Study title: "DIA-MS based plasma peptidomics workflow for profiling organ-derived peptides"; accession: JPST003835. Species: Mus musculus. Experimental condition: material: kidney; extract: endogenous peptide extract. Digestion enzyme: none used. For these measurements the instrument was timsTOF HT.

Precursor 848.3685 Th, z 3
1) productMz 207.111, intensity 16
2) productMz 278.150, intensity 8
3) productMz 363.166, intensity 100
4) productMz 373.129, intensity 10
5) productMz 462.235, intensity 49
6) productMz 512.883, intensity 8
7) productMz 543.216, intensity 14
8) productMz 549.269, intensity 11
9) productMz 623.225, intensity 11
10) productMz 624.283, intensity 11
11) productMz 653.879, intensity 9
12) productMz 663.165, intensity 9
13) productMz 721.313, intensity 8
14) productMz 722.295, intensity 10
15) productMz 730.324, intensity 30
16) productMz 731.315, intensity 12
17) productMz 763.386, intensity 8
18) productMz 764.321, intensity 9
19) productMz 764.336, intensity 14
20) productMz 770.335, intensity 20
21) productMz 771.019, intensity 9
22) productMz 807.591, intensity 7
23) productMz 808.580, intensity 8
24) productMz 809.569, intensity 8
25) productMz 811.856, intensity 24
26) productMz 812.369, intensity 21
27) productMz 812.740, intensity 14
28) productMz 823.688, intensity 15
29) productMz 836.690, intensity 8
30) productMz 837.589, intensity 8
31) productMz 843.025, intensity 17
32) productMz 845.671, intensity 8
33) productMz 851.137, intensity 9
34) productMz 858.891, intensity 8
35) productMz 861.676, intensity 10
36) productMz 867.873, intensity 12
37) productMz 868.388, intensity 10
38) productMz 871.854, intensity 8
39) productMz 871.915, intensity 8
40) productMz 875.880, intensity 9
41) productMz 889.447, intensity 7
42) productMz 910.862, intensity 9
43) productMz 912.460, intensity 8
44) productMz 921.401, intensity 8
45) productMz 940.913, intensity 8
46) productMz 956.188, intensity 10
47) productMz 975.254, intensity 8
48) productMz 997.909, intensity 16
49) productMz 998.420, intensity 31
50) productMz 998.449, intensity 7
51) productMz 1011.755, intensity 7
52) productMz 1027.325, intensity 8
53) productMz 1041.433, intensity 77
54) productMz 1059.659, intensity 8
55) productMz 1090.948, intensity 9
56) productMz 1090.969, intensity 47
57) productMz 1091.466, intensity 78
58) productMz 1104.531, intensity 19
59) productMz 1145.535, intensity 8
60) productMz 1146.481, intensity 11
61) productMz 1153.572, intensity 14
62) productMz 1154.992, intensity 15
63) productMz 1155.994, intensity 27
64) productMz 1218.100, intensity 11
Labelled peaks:
- 363.166: b3
- 1091.466: y19 2+ isotope
- 1041.433: y18 2+
- 462.235: b4
- 1090.969: y19 2+
- 998.420: y17 2+ isotope
- 730.324: y13 2+
- 811.856: y14 2+
- 770.335: y20 3+
- 207.111: a2
- 997.909: y17 2+
- 1154.992: y20 2+
- 1146.481: y20-NH3 2+
- 549.269: b5
- 624.283: y11 2+
- 875.880: y15 2+
- 278.150: y2
- 921.401: b8
- 721.313: y13-H2O 2+
What it could be:
* SFQVSDEQYPDATDEDLTSHMK: 0.90
Backbone bonds with an ion: 9 of 21